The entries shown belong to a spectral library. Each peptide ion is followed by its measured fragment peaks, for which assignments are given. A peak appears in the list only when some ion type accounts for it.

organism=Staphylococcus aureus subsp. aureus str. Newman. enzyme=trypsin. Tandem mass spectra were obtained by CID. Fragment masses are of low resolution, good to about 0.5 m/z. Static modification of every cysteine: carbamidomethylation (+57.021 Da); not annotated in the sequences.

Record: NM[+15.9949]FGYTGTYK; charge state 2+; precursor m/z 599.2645
936.51 : 100 y8+; 789.44 : 58 y7+; 590.18 : 29 p-H2O++; 262.08 : 26 b2+; 569.33 : 22 y5+; 937.50 : 13 y8+ isotope; 732.42 : 12 y6+; 468.40 : 10 y4+; 409.18 : 10 b3+; 542.40 : 9 y9++;
310.15 : 4 y2+; 552.24 : 4 y5-NH3+; 612.34 : 4 b5-NH3+; 450.35 : 4 y4-H2O+; 449.11 : 3 b4-NH3+; 790.41 : 3 y7+ isotope; 411.36 : 3 y3+
P(correct): 0.99

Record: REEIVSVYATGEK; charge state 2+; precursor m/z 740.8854
731.66 : 100 p-H2O++; 1205.77 : 59 b11+; 1334.79 : 42 b12+; 1178.68 : 30 y11-NH3+; 1206.79 : 21 b11+ isotope; 1335.79 : 20 b12+ isotope; 668.36 : 20 y6+; 714.55 : 18 b6+; 813.58 : 17 b7+; 1047.62 : 17 b9+;
976.61 : 15 b8+; 434.27 : 13 y4+; 333.17 : 11 y3+; 398.31 : 10 b3-NH3+; 505.28 : 9 y5+
P(correct): 0.90
Other candidates: RLYIEEGCAIQK at M+1 [0.05]